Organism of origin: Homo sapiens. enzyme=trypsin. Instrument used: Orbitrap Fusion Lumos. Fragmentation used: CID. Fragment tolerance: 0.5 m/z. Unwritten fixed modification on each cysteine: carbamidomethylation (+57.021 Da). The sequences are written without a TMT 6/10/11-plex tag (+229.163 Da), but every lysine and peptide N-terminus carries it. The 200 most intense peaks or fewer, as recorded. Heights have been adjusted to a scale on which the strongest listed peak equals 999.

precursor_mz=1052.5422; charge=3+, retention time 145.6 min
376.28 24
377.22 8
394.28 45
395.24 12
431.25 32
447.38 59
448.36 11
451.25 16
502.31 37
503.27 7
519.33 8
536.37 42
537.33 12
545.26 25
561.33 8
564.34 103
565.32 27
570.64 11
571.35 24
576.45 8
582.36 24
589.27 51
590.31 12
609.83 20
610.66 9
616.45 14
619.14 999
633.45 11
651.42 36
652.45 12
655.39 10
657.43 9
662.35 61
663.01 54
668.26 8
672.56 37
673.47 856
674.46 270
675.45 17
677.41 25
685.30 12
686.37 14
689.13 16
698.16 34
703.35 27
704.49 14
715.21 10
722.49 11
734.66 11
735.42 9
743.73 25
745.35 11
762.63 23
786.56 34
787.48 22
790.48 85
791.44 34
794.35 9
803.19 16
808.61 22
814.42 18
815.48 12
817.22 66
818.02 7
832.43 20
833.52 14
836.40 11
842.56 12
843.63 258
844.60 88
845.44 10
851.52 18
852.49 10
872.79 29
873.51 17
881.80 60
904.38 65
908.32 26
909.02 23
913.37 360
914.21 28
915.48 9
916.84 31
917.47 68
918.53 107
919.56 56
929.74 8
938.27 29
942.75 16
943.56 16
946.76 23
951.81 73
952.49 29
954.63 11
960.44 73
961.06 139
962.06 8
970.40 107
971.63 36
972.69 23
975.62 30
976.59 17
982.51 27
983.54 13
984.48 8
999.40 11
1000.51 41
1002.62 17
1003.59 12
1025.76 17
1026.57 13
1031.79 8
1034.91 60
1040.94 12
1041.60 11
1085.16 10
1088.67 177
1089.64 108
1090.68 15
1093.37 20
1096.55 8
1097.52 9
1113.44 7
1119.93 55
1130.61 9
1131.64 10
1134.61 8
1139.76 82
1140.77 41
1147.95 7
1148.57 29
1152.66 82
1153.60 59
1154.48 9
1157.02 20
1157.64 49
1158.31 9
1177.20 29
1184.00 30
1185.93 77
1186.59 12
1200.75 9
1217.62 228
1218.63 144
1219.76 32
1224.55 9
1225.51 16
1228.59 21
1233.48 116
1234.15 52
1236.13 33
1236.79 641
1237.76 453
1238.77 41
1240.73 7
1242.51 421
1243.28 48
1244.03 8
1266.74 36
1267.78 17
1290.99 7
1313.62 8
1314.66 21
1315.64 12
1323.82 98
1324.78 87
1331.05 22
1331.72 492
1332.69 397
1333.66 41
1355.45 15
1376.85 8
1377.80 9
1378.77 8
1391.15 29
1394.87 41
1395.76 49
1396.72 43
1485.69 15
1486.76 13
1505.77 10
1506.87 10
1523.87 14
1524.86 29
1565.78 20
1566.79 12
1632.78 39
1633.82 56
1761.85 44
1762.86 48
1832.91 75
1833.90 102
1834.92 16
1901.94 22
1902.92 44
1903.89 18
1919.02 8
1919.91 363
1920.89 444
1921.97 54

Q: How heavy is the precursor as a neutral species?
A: 3154.605 Da, which is the difference m/z − 1.00728 multiplied by 3.

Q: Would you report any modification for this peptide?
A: No.

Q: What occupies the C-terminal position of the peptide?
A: Lysine (K)

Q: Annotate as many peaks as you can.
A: 619.14 (y10++), 673.47 (y4), 1236.79 (y10), 1331.72 (b10), 1237.76 (y10 M+1), 1920.89 (b16 M+1), 1242.51 (b22++), 1332.69 (b10 M+1), 1919.91 (b16), 913.37 (y16++), 674.46 (y4 M+1), 843.63 (y6), 1217.62 (b9), 1088.67 (b8), 1218.63 (b9 M+1), 1233.48 (b22-H2O++), 1089.64 (b8 M+1), 918.53 (b6), 970.40 (y17++), 1833.90 (b15 M+1), 1323.82 (y11), 844.60 (y6 M+1), 1324.78 (y11 M+1), 790.48 (b5), 1139.76 (y9), 1832.91 (b15), 447.38 (y2), 919.56 (b6 M+1), 1762.86 (b14 M+1), 1902.92 (b16-NH3), 1761.85 (b14), 1394.87 (y12), 1140.77 (y9 M+1), 1632.78 (b13), 791.44 (b5 M+1), 786.56 (y5), 975.62 (b7), 677.41 (b4), 376.28 (y1), 762.63 (y13++), 787.48 (y5 M+1), 1901.94 (b16-H2O), 1314.66 (b10-NH3), 1903.89 (b16-NH3 M+1), 976.59 (b7 M+1), 1315.64 (b10-NH3 M+1), 448.36 (y2 M+1), 377.22 (y1 M+1)

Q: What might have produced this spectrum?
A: MDSNIQGIENPGFEASPPAQGIPEAK (prob. 0.99)